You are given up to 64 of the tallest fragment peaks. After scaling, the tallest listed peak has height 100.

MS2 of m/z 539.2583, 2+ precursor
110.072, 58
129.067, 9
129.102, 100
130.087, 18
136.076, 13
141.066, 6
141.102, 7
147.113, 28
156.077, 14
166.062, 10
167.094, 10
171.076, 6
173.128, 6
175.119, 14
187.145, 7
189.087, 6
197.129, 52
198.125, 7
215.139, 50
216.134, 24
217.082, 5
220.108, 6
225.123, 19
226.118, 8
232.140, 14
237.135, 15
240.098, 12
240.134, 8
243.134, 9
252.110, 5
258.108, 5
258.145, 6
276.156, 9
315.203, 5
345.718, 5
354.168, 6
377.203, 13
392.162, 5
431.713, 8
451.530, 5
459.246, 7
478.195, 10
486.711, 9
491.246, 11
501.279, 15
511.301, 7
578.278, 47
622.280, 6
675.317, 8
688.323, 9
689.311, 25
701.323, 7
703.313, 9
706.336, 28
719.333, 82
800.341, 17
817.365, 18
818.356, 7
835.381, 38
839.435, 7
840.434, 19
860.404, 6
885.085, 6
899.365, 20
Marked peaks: 129.10: y1-H2O, 215.14: a2, 578.28: y5, 835.38: y7, 147.11: y1, 706.34: y6, 689.31: y6-NH3, 225.12: b2-H2O, 817.37: y7-H2O, 130.09: y1-NH3, 377.20: y3, 491.25: y4, 243.13: b2, 688.32: y6-H2O, 276.16: y2, 818.36: y7-NH3, 258.15: y2-H2O, 354.17: b3-H2O
Match: ELEQSNTEK (0.99)
Modifications: none
Formula: C43H72N12O20
Calculated monoisotopic mass: 1076.4986 Da
Share of listed intensity explained: 43%
Cleavages seen: 7 of 8
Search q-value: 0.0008
Order not shown by the fragments: E1-L2

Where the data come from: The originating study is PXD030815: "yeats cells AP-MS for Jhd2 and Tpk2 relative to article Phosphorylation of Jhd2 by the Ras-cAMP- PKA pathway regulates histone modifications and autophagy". Origin (species): Saccharomyces cerevisiae. Conditions of this sample: material: affinity-purified protein complexes from cell lysate; medium: YPD rich medium; time: grown to OD600 1.0; extract: anti-FLAG or IgG bead affinity purification, on-bead trypsin digest. Digestion enzyme: trypsin. The mass spectrometer used was Q Exactive HF, with HCD as the fragmentation method.